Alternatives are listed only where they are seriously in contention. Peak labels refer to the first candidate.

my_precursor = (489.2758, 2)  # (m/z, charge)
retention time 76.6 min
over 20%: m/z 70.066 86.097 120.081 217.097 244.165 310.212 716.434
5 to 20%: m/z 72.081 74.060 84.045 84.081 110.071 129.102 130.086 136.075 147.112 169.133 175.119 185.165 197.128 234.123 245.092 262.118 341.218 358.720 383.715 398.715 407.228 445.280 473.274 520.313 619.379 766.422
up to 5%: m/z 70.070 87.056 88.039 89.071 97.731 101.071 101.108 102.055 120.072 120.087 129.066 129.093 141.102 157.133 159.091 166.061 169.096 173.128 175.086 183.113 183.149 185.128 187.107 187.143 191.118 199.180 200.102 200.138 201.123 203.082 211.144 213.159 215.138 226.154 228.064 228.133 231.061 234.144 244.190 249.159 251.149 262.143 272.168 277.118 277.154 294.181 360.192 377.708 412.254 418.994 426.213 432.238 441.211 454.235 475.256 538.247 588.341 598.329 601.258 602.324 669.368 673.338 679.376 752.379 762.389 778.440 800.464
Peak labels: y1 = 147.112, y2 = 244.165, y3 = 407.228, y4 = 520.313, y5 = 619.379, y6 = 716.434, y6²⁺ = 358.720, b2 = 262.118, y1-H2O = 129.102, y1-NH3 = 130.086, y2-H2O = 226.154, b2-NH3 = 245.092, b4-NH3 = 441.211, a2 = 234.123, int(PV-CO) = 169.133, int(PV) = 197.128, int(LY-CO) = 249.159, int(LY) = 277.154, int(PVLY) = 473.274, immonium P = 70.066, immonium V = 72.081, immonium K-NH3 = 84.081, immonium L/I = 86.097, immonium N = 87.056, immonium K = 101.108, immonium F = 120.081, immonium Y = 136.075
Assignment: FNPVLYPK (0.99)
PTMs: none
Error: -1.2 ppm
Matched intensity: 65%
Bond coverage: 6 of 7
Taxon: Mus musculus
Observed mass: 976.537 Da
Apparently also in the isolation window: IVPAWAPPK (2+, m/z 489.79): b2 = 213.159, b3 = 310.212, y3 = 341.218, y4 = 412.254, y6 = 669.368, y7 = 766.422

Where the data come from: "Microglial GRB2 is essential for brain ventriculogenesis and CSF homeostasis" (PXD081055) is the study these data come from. Organism(s): Mus musculus. The sample: material: whole brain; genotype: microglia-specific Grb2 knockout (Cx3cr1-Cre Grb2 fl/fl); health: hydrocephalus. Digestion enzyme: trypsin. Instrument used: Q Exactive Plus. Fragmentation used: HCD.